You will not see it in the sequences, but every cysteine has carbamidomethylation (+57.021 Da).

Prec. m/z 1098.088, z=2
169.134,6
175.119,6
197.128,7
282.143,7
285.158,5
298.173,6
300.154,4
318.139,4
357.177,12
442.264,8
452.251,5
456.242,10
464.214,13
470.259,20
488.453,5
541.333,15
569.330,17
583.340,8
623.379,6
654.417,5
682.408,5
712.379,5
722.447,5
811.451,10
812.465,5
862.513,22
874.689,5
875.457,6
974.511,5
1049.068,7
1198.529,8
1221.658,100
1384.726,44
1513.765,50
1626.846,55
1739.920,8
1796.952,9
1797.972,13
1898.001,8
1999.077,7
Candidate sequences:
- VPTTGIIEYPFDLQSVIFR (very strong)
Formula: C104H159N23O29; Calculated monoisotopic mass: 2194.1674 Da; Intensity explained: 82%; Bond coverage: 10 of 18; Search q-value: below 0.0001; Protein: Guanine nucleotide-binding protein G(q) subunit alpha (GNAQ, P50148); Location: 184-202; Precursor neutral mass: 2194.161 Da
Ions assigned: 169.134 = a2, 175.119 = y1, 197.128 = b2, 282.143 = internal PTT-H2O, 298.173 = b3, 300.154 = internal PTT, 357.177 = internal DLQ, 456.242 = b5, 470.259 = internal PTTGI, 541.333 = a6, 569.330 = b6, 583.340 = internal PTTGII, 654.417 = a7, 682.408 = b7, 811.451 = b8, 862.513 = y7, 974.511 = b9, 1221.658 = y10, 1384.726 = y11, 1513.765 = y12, 1626.846 = y13, 1739.920 = y14, 1796.952 = y15, 1898.001 = y16, 1999.077 = y17

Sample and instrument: The sample was sourced from Homo sapiens. Experimental condition: material: retinal pigment epithelium, organelle-enriched fraction; clinical group: early AMD (Minnesota Grading System stage 2). Peptides were produced with trypsin as the protease. Run on Orbitrap Fusion Lumos.